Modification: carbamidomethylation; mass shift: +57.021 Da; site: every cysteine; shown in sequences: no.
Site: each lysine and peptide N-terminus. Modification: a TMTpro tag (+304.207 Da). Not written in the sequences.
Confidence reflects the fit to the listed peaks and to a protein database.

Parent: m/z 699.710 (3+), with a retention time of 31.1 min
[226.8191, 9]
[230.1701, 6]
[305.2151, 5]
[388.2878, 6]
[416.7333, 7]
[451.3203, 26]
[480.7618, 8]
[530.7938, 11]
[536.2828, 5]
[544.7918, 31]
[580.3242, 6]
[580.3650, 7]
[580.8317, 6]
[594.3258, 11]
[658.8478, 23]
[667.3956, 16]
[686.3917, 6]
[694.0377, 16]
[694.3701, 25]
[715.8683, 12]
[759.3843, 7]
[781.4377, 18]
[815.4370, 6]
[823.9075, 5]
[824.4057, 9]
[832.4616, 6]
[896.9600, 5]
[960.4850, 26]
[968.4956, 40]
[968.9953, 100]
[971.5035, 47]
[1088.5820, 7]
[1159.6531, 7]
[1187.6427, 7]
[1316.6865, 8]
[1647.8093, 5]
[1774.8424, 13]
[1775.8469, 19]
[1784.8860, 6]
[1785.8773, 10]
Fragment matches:
451.3203 → y1
580.3650 → y2
667.3956 → y3
781.4377 → y4
832.4616 → b4
416.7333 → b4^2+
480.7618 → b5^2+
1088.5820 → b6
544.7918 → b6^2+
1187.6427 → b7
594.3258 → b7^2+
1316.6865 → b8
658.8478 → b8^2+
715.8683 → b9^2+
759.3843 → b10^2+
823.9075 → b11^2+
686.3917 → b3-NH3
815.4370 → b4-NH3
536.2828 → b6-NH3^2+
1159.6531 → a7
694.0377 → parent-NH3^3+
305.2151 → tag ion
694.3701 → parent-NH3^3+ iso1
824.4057 → b11^2+ iso1
Candidate sequences:
1. NRQEQQVENSEK (99%)
Calculated monoisotopic mass: 2096.1107 Da; Explained intensity: 47%; Cleavages seen: 8 of 11; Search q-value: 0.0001; Source protein: Uncharacterized protein (Bd2726, Q6MJP4); Position in protein: 560-571; Taxon: Bdellovibrio bacteriovorus; Order not shown by the fragments: N1-E4

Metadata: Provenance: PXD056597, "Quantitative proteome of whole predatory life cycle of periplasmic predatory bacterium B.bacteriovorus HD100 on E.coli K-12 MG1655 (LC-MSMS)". Organism: Bdellovibrio bacteriovorus HD100. Experimental condition: strain: HD100 and K-12 MG1655; material: cell pellet; genotype: wild type; medium: Ca/HEPES buffer. The protein sample was treated with trypsin for digestion. Instrument used: Orbitrap Fusion Lumos.